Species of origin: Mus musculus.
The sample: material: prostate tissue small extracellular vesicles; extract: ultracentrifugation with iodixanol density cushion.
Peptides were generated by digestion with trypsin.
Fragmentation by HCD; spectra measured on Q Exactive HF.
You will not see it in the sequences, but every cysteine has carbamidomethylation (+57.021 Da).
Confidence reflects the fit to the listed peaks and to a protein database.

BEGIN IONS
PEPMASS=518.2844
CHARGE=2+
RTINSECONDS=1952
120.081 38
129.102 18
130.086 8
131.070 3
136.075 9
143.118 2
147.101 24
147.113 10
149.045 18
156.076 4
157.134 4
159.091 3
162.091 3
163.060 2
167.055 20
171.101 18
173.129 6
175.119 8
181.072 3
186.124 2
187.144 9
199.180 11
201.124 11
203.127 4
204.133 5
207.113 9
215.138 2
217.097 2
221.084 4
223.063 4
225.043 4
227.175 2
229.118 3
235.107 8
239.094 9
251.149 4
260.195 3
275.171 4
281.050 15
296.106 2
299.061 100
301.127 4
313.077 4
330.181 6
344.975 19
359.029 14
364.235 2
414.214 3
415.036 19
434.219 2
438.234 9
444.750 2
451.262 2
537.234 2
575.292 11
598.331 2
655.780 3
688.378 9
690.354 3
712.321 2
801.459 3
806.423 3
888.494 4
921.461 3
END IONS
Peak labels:
147.113,y1
204.133,y2
275.171,y3
438.234,y4
575.292,y5
688.378,y6
801.459,y7
888.494,y8
444.750,y8(2+)
235.107,b2
598.331,b5
129.102,y1-H2O
130.086,y1-NH3
186.124,y2-H2O
217.097,b2-H2O
330.181,b3-H2O
207.113,a2
364.235,internal IIH
414.214,internal IHY
451.262,internal SIIH
120.081,imm F
136.075,imm Y
Potential peptides:
* FSIIHYAGK: near certain, 99%
Molecular formula: C50H74N12O12
Calculated monoisotopic mass: 1034.5549 Da
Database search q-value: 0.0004
Organism: Mus musculus
Observed mass: 1034.554 Da
Termini: one end was not made by the enzyme
Order taken from the database: none